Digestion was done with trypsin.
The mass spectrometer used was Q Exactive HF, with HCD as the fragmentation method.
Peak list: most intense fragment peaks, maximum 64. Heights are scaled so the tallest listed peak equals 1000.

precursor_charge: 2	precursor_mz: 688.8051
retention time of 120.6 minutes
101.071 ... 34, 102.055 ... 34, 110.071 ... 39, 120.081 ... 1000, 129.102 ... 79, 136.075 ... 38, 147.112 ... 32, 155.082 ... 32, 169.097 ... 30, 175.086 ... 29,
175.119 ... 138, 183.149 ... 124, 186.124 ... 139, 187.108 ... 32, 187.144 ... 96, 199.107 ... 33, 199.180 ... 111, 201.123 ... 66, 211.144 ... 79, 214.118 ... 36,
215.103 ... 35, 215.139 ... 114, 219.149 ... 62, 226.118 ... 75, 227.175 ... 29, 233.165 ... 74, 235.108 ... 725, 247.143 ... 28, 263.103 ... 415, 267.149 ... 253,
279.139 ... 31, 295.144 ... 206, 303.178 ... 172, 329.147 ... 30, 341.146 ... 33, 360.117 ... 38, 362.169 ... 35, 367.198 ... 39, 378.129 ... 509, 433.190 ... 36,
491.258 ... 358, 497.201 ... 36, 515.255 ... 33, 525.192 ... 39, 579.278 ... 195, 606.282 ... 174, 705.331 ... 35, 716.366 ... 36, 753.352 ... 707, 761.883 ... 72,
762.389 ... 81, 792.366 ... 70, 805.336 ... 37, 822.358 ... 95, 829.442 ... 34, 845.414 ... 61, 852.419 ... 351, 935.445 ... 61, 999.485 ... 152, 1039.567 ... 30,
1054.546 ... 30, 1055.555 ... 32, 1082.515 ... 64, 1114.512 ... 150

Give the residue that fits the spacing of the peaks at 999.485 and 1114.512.
Observed difference: 115.027. Matching residue: aspartate (D). Residue mass: 115.027.

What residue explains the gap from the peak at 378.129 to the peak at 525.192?
The gap equals 147.063 and corresponds to phenylalanine (F), which has a residue mass of 147.068.

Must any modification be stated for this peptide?
Modifications to report: none.

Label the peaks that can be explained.
175.119 (y1); 491.258 (y4); 606.282 (y5); 753.352 (y6); 852.419 (y7); 999.485 (y8); 1114.512 (y9); 263.103 (b2); 378.129 (b3); 525.192 (b4); 360.117 (b3-H2O); 235.108 (a2); 497.201 (a4); 219.149 (int(FV-CO)); 247.143 (int(FV)); 362.169 (int(DFV)); 120.081 (Imm-F)

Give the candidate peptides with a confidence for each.
* DFDFVFDTNTR | 90%

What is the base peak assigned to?
The peak at m/z 120.081 is Imm-F: the immonium ion of phenylalanine.

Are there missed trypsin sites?
Zero missed sites.

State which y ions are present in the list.
y1, y4, y5, y6, y7, y8 and y9.

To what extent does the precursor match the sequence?
The calculated m/z equals 688.8095; accordingly, the error equals -6.4 ppm.